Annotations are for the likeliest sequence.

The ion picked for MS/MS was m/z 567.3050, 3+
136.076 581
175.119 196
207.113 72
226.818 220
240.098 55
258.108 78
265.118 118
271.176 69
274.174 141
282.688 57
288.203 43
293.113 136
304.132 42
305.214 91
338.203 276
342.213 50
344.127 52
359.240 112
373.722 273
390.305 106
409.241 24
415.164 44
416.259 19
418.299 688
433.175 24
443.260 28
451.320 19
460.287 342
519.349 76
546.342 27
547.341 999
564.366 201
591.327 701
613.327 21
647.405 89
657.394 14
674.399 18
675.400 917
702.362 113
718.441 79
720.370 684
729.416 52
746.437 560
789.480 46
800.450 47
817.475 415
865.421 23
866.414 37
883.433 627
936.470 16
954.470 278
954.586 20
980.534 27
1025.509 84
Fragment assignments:
y1+ +R 175.119
y2+ +L 288.203
y3+ +A 359.240
y4+ +T 460.287
y5+ +M 591.327
y6+ +E 720.370
y7+ +Y 883.433
y8+ +A 954.470
y9+ +A 1025.509
b1+ +(+304.21)-L 418.299
b2+ +E 547.341
b3+ +Q 675.400
b4+ +A 746.437
b5+ +A 817.475
b6+ +Y 980.534
y2-NH3+ 271.176
y3-NH3+ 342.213
y4-NH3+ 443.260
y6-H2O+ 702.362
y7-H2O+ 865.421
y7-NH3+ 866.414
b3-H2O+ 657.394
b4-NH3+ 729.416
b5-NH3+ 800.450
a1+ 390.305
a2+ 519.349
a3+ 647.405
a4+ 718.441
a5+ 789.480
internal EQ-H2O 240.098
internal EQ 258.108
internal YE-CO 265.118
internal YE 293.113
internal MTA 304.132
internal EMTA 433.175
Imm-Y 136.076
whole tag 305.214
Rank 1: (+304.21)-LEQAAYEMTALR
Conf.: 0.99
Theoretical neutral mass: 1698.8935 Da; Intensity explained: 85%; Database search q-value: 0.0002

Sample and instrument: The protein sample was treated with trypsin for digestion. Instrument | Orbitrap Fusion Lumos.